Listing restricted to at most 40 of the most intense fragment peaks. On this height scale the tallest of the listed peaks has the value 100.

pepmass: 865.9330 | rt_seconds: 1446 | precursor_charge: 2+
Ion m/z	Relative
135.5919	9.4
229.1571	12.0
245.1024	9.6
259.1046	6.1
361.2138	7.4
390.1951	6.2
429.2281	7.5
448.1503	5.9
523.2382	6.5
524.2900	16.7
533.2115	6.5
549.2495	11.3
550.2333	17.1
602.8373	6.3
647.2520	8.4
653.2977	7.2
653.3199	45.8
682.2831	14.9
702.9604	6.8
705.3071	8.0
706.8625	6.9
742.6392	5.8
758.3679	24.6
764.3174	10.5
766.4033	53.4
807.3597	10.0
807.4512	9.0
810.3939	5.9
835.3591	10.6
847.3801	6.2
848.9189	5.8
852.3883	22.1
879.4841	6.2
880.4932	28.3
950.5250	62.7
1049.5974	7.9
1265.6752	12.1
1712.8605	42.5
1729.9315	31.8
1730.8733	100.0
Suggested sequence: FNGFTDVALLEYSVR, 0.90
PTMs: none; Molecular formula: C80H119N19O24; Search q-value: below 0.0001; Residues the ladder does not order: F1-G3, T5-D6, S13-R15
Fragment assignments: 361.2138 -> y3, 524.2900 -> y4, 549.2495 -> b5-H2O, 550.2333 -> b5-NH3, 653.3199 -> y5, 682.2831 -> b6, 706.8625 -> y12 2+, 764.3174 -> b7-NH3, 766.4033 -> y6, 835.3591 -> b8-NH3, 852.3883 -> b8, 879.4841 -> y7, 950.5250 -> y8, 1049.5974 -> y9, 1265.6752 -> y11, 1730.8733 -> precursor

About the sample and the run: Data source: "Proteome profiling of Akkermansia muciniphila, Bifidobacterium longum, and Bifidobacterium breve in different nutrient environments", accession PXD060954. The sample is from Akkermansia muciniphila ATCC BAA-835. Recorded for this sample: strain: ATCC BAA-835; treatment: monoculture; medium: BHI base medium; material: cell pellet; time: 24 h. Enzymatic digestion was performed using trypsin. What were the spectra measured on? timsTOF Pro.